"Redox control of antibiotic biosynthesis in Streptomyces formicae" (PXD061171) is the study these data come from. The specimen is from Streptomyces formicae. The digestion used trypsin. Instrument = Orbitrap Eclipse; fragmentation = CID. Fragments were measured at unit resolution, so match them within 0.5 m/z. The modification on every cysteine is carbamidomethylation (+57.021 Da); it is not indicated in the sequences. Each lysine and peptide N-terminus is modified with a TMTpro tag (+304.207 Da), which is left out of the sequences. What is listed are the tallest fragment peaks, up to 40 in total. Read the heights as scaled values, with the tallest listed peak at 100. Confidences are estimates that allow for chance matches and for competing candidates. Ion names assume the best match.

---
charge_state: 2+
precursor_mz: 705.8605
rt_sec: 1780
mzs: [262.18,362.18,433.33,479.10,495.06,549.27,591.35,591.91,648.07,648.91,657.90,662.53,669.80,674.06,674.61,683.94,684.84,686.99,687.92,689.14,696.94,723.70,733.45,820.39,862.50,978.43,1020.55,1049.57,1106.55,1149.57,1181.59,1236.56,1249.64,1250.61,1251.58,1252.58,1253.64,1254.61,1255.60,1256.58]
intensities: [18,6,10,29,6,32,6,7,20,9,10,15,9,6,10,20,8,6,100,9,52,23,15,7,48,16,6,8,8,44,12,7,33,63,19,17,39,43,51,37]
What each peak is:
m/z 262.18: y2 +SR
m/z 549.27: y5 +GTE
m/z 820.39: y8 +AAE
m/z 978.43: y10 +GT
m/z 1049.57: y11 +A
m/z 362.18: b1 +G
m/z 433.33: b2 +A
m/z 591.35: b4 +GT
m/z 662.53: b5 +A
m/z 733.45: b6 +A
m/z 862.50: b7 +E
m/z 1020.55: b9 +GT
m/z 1149.57: b10 +E
m/z 1236.56: b11 +S
m/z 696.94: precursor-H2O++
First choice: GAGTAAEGTESR
Est. probability: 99%
Formula: C50[13C]7H96N16[15N]2O23; Calculated monoisotopic mass: 1409.7071 Da; Explained intensity: 33%; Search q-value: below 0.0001; From protein: Long-chain-fatty-acid--CoA ligase (KY5_0297c, A0A291Q1D9); Position in protein: 490-501; Taxon: Streptomyces formicae; Neutral mass: 1409.706 Da; Order not fixed by the main ion series: G3-T4, G8-T9